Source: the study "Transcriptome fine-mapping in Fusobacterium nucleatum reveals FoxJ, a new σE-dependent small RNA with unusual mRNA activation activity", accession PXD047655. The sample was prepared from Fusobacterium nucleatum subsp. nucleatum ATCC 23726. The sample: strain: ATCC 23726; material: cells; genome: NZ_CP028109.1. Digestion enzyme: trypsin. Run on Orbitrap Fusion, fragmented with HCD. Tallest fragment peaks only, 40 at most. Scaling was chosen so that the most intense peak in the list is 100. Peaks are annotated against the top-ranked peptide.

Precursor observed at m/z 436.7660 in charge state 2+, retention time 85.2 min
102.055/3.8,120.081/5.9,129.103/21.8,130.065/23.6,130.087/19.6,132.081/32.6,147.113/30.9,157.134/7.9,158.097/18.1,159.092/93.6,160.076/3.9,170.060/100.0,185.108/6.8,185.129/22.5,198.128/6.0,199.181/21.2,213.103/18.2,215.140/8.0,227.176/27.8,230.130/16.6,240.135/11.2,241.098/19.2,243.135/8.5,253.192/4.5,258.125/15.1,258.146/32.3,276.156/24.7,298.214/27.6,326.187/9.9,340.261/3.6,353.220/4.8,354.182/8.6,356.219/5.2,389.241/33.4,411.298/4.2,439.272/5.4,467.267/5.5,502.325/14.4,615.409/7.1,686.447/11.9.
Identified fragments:
y1 +K 147.113
y2 +E 276.156
y3 +L 389.241
y4 +I 502.325
y5 +I 615.409
y6 +A 686.447
b2 +WA 258.125
y1-H2O 129.103
y1-NH3 130.087
y2-H2O 258.146
a2 230.130
internal AI-CO 157.134
internal AI 185.129
internal II-CO 199.181
internal LE-CO 215.140
internal II 227.176
internal LE 243.135
internal AII 298.214
internal IIL 340.261
internal ILE 356.219
internal AIIL 411.298
E immonium 102.055
W immonium 159.092
Putative peptide: WAIILEK
Est. probability: 0.99
Not ruled out: none
Calculated monoisotopic mass: 871.5167 Da
Explained intensity: 62%
Bonds covered: 6 of 6
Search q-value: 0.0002
Protein match: phosphoribosylglycinamide formyltransferase 1 (purN, D5RFG8)
Location: 125-131
Protein's organism: Fusobacterium nucleatum
Neutral mass: 871.517 Da